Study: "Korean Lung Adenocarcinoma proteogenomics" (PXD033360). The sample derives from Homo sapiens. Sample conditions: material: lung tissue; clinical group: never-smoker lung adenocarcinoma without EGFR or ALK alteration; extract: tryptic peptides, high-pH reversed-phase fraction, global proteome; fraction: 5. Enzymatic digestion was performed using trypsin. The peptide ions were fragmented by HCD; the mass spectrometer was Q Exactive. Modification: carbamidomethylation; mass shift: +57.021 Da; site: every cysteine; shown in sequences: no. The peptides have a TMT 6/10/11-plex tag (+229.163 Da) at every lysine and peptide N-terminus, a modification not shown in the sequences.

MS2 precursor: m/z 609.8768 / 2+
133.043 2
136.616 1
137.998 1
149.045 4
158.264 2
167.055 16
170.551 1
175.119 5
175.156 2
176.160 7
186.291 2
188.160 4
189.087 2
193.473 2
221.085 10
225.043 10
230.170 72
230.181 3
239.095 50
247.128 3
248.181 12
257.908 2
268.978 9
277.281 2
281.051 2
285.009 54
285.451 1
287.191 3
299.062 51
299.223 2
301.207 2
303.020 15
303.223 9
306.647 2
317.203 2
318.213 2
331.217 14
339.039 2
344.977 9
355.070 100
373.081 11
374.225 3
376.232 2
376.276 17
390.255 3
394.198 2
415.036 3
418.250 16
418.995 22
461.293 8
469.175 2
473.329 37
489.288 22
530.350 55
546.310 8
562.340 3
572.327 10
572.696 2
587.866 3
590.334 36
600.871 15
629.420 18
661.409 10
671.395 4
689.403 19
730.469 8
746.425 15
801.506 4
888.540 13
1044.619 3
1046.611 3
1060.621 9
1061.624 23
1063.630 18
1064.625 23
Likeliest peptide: TSATVGPK - 0.99
Modifications: only the fixed ones; Molecular formula: C48[13C]8H97N11[15N]2O16; Calculated monoisotopic mass: 1217.7385 Da; Mass error: +0.4 ppm; Share of listed intensity explained: 43%; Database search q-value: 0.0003; Protein: Histone H2AX (H2AX, P16104); Location: 121-128; Species: Homo sapiens; Measured neutral mass: 1217.739 Da
Interpreted peaks: 230.170 tag ion; 303.223 a1; 331.217 b1; 376.276 y1; 390.255 a2; 418.250 b2; 461.293 a3; 473.329 y2; 489.288 b3; 530.350 y3; 562.340 a4; 572.327 b4-H2O; 590.334 b4; 600.871 parent-H2O^2; 629.420 y4; 661.409 a5; 671.395 b5-H2O; 689.403 b5; 730.469 y5; 746.425 b6; 801.506 y6; 888.540 y7